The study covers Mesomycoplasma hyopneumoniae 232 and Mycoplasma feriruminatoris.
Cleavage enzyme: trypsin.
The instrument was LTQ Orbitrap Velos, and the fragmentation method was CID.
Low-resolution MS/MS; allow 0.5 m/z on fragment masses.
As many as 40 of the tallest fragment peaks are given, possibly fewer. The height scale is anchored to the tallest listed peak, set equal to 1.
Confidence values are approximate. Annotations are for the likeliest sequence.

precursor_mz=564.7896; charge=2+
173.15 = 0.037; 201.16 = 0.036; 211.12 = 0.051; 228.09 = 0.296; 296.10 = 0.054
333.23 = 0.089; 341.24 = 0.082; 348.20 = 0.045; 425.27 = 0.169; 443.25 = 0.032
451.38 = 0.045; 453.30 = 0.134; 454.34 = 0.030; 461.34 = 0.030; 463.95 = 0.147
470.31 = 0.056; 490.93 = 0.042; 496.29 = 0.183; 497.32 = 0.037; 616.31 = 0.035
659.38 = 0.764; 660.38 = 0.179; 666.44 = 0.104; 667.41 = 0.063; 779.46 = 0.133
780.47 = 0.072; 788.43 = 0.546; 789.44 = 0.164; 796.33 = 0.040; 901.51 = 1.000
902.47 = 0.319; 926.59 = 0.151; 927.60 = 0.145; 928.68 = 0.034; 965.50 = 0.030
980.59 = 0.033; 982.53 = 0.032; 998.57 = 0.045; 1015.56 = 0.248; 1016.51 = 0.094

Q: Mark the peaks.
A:
- y2 +WK, 333.23
- y3 +Y, 496.29
- y4 +Y, 659.38
- y5 +E, 788.43
- y6 +L, 901.51
- y6++, 451.38
- y7 +N, 1015.56
- b2 +IN, 228.09
- b3 +L, 341.24
- b4 +E, 470.31
- b6 +YY, 796.33
- b7 +W, 982.53
- y7-NH3, 998.57
- b2-NH3, 211.12
- b4-NH3, 453.30
- b5-NH3, 616.31
- b6-NH3, 779.46
- b7-NH3, 965.50
- b4-NH3 isotope, 454.34
- y3 isotope, 497.32
- y4 isotope, 660.38
- b6-NH3 isotope, 780.47
- y5 isotope, 789.44
- y6 isotope, 902.47
- y7 isotope, 1016.51

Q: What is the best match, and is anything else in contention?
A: INLEYYWK
How sure: 0.99
Could also be: none

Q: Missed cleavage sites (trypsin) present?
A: Zero.

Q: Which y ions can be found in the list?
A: y2, y3, y4, y5, y6 and y7.

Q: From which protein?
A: DUF1410 domain-containing protein (mhp446, Q600K9, Mesomycoplasma hyopneumoniae), residues 294 to 301.